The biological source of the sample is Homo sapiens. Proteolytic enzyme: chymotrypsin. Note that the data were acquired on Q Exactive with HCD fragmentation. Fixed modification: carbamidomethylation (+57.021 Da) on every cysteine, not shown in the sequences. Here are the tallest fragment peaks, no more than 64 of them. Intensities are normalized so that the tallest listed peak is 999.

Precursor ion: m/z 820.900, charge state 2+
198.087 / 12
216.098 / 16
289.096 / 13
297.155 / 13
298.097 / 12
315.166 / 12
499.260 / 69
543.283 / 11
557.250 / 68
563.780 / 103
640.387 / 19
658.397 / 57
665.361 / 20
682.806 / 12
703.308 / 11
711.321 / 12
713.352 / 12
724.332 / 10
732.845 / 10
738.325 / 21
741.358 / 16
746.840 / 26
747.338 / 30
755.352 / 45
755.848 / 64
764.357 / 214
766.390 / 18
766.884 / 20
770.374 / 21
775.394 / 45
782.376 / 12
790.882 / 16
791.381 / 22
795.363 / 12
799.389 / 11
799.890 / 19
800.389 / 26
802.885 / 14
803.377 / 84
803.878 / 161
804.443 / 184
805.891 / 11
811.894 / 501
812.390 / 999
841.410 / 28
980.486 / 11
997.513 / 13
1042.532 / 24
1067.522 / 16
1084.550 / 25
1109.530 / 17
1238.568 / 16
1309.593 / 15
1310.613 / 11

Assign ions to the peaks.
557.250 -> y_5 | 713.352 -> y_6 +R | 770.374 -> y_7 +G | 841.410 -> y_8 +A | 997.513 -> y_9 +R | 499.260 -> y_9^2 | 563.780 -> y_10^2 +E | 216.098 -> b_2 +QS | 315.166 -> b_3 +V | 800.389 -> b_7 | 1084.550 -> b_10 +AGR | 755.352 -> b_14^2 | 980.486 -> y_9-17 | 1109.530 -> y_10-17 | 1238.568 -> y_11-17 | 198.087 -> b_2-18 | 297.155 -> b_3-18 | 782.376 -> b_7-18 | 1067.522 -> b_10-17 | 682.806 -> b_12-17^2 | 711.321 -> b_13-17^2 | 746.840 -> b_14-17^2 | 811.894 -> parent-18^2 | 812.390 -> parent-17^2 | 289.096 -> int(CGA) | 298.097 -> int(HC) | 747.338 -> b_14-17^2 isotope | 755.848 -> b_14^2 isotope

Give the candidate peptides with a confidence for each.
QSVAEERAGRHCGAL
Conf.: secure, 99%
Alternative assignments: none in contention

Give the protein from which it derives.
Large ribosomal subunit protein eL15 (RPL15, P61313), residues 99 to 113.